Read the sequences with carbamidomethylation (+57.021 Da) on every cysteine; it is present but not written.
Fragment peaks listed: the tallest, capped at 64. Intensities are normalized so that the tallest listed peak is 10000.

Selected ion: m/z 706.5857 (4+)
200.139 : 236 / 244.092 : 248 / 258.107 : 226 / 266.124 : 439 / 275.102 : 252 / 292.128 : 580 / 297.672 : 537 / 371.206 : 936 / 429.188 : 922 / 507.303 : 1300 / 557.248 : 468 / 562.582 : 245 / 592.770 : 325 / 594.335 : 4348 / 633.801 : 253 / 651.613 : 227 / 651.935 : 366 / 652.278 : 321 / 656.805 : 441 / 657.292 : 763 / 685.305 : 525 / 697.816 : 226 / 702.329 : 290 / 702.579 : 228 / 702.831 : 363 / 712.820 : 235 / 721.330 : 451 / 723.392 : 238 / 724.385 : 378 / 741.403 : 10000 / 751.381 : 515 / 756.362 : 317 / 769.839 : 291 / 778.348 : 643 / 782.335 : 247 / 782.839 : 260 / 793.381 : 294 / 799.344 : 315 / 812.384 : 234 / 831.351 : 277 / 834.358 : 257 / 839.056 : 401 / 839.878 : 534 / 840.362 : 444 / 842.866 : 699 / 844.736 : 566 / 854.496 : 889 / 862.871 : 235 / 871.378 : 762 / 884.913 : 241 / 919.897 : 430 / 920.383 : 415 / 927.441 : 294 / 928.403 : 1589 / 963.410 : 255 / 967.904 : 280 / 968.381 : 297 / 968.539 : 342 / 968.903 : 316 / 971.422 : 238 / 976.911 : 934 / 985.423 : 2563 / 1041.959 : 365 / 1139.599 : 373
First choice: YQHQQGGKQEQENEGNNIFSGFKR
Confidence in the match: confident
Alternative assignments: -
Modified residues: none
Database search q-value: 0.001
Order not shown by the fragments: Y1-Q2, G21-R24
Explained peaks:
244.092 internal-EN
258.107 internal-QE
266.124 internal-QH
275.102 b2-NH3
292.128 b2
297.672 y5++
371.206 y6++
429.188 b3
507.303 y4
557.248 b4
592.770 b10++
594.335 y5
633.801 y22++++
656.805 b11++
657.292 b17+++
685.305 b5
702.329 parent-NH3++++
702.579 parent-NH3++++ M+1
702.831 parent-NH3++++ M+2
712.820 b12-NH3++
721.330 b12++
723.392 y6-H2O
724.385 y6-NH3
741.403 y6
756.362 y13++
769.839 b13-NH3++
778.348 b13++
799.344 b7
834.358 b14-NH3++
842.866 b14++
844.736 y22+++
854.496 y7
862.871 b15-NH3++
871.378 b15++
884.913 y15++
919.897 b16-NH3++
927.441 b8
928.403 b16++
968.539 y8
976.911 b17-NH3++
985.423 b17++
1041.959 b18++
1139.599 y10

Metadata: The digestion used trypsin. Instrument: Q Exactive HF; fragmentation: HCD.